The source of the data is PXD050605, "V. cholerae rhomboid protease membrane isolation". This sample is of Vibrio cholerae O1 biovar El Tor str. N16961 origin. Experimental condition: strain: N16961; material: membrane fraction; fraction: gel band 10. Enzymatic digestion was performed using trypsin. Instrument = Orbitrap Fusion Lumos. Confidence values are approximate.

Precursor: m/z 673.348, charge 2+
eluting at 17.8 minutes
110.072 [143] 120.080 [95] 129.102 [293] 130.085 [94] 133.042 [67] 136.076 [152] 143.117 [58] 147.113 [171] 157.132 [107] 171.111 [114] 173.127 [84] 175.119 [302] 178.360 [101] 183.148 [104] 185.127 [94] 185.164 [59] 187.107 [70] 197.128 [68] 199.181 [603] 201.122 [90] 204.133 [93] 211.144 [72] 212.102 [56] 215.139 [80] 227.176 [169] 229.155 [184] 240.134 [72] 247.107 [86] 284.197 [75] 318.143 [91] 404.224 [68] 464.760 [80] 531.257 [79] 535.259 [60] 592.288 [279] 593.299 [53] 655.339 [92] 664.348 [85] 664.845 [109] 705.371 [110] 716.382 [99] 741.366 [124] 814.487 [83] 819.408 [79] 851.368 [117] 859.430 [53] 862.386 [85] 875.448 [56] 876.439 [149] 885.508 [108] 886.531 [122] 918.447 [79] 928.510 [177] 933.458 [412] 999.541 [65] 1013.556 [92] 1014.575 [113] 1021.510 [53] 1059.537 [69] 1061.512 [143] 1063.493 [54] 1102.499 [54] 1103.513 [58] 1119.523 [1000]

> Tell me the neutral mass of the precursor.
1344.681 Da; that is (m/z − 1.00728) times 2.

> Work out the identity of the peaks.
[(175.119, "y1"), (404.224, "y3"), (592.288, "y5"), (705.371, "y6"), (819.408, "y7"), (876.439, "y8"), (933.458, "y9"), (1119.523, "y11"), (227.176, "b2"), (284.197, "b3"), (1102.499, "y11-NH3"), (199.181, "a2"), (664.348, "p-H2O++"), (143.117, "IG-CO internal"), (171.111, "IG internal"), (664.845, "p-H2O++ iso1")]

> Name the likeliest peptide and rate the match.
IIGEGGNLGMTQR (99%)

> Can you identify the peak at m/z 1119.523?
The identity of the m/z 1119.523 peak is y11: the last 11 residues (GEGGNLGMTQR), charge 1+.

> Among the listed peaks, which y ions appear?
y1, y3, y5, y6, y7, y8, y9 and y11.

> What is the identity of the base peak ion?
The signal at m/z 1119.523 corresponds to y11, namely the last 11 residues (GEGGNLGMTQR), charge 1+.

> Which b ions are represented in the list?
b2 and b3.